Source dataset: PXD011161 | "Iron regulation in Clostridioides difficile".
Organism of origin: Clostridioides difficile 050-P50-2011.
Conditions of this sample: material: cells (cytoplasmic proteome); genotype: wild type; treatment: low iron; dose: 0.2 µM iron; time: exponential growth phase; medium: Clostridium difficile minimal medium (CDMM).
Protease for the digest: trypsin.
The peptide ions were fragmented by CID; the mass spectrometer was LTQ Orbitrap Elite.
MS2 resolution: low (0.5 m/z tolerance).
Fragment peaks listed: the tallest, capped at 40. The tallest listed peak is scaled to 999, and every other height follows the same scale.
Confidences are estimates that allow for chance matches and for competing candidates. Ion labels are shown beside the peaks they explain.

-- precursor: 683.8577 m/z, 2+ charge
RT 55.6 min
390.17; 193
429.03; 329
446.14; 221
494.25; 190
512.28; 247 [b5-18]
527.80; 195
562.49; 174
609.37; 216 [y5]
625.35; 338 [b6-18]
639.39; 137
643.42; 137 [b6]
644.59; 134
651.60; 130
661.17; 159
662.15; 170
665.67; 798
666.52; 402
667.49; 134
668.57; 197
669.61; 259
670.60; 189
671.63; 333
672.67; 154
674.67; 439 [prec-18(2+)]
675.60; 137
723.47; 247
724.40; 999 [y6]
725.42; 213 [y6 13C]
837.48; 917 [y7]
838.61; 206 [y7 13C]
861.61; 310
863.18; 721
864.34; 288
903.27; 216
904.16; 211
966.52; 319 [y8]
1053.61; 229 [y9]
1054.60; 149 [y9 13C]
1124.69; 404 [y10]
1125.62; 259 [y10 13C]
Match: EIASEIDYSIVK (prob. 99%)
Precursor mass error: -1.4 ppm; Share of listed intensity explained: 43%; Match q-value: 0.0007; From protein: Colanic biosynthesis UDP-glucose lipid carrier transferase (wcaJ, A0A031WGC2); Residues: 23-34; Stretches of unproven order: E1-I2, Y8-K12